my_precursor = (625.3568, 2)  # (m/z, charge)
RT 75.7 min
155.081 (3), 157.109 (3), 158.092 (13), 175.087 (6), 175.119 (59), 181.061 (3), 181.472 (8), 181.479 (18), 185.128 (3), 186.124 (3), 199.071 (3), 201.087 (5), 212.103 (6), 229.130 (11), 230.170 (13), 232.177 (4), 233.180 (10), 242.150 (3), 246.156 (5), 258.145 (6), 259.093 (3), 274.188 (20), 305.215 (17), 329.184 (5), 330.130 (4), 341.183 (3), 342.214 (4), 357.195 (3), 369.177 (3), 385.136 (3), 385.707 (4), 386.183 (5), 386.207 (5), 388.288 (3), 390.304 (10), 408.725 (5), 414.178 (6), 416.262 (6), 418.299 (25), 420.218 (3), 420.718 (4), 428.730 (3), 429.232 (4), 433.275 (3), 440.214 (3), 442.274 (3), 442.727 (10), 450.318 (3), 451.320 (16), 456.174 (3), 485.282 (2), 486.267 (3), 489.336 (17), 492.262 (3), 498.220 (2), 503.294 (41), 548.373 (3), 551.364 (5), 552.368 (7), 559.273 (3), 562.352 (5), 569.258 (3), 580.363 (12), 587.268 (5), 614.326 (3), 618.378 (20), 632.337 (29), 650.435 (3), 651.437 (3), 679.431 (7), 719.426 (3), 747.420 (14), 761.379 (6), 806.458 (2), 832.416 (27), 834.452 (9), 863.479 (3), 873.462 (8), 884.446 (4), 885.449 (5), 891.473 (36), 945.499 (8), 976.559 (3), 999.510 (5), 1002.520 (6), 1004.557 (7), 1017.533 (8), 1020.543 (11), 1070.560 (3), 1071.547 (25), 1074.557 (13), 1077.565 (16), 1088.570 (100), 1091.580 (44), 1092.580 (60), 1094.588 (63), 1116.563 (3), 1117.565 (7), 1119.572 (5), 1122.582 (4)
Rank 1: (+304.21)-LAEESGLAR (0.99)
Elemental formula: C47[13C]7H93N13[15N]2O18; Precursor mass error: -0.6 ppm; Matched intensity: 38%; Bonds covered: 8 of 8; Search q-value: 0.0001; Order not shown by the fragments: none
Peak identities: 157.109 -> y1-H2O | 158.092 -> y1-NH3 | 175.119 -> y1 | 229.130 -> y2-NH3 | 242.150 -> internal GLA | 246.156 -> y2 | 258.145 -> internal SGL | 305.215 -> whole tag | 329.184 -> internal SGLA | 330.130 -> internal AEE | 342.214 -> y3-NH3 | 390.304 -> a1 | 416.262 -> y4 | 418.299 -> b1 | 485.282 -> y5-H2O | 486.267 -> y5-NH3 | 489.336 -> b2 | 503.294 -> y5 | 614.326 -> y6-H2O | 618.378 -> b3 | 632.337 -> y6 | 719.426 -> a4 | 747.420 -> b4 | 761.379 -> y7 | 806.458 -> a5 | 832.416 -> y8 | 834.452 -> b5 | 863.479 -> a6 | 873.462 -> b6-H2O | 891.473 -> b6 | 976.559 -> a7 | 1004.557 -> b7

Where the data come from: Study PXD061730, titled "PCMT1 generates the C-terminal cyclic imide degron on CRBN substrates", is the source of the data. Species listed for the study: Homo sapiens and Mus musculus. The sample: run type: fraction series; material: hippocampus; tmt channels: wild type and Crbn knockout mice (4 each); fraction: 14. Peptides were generated by digestion with trypsin. Mass spectrometer: Orbitrap Eclipse. Fragmentation method: HCD.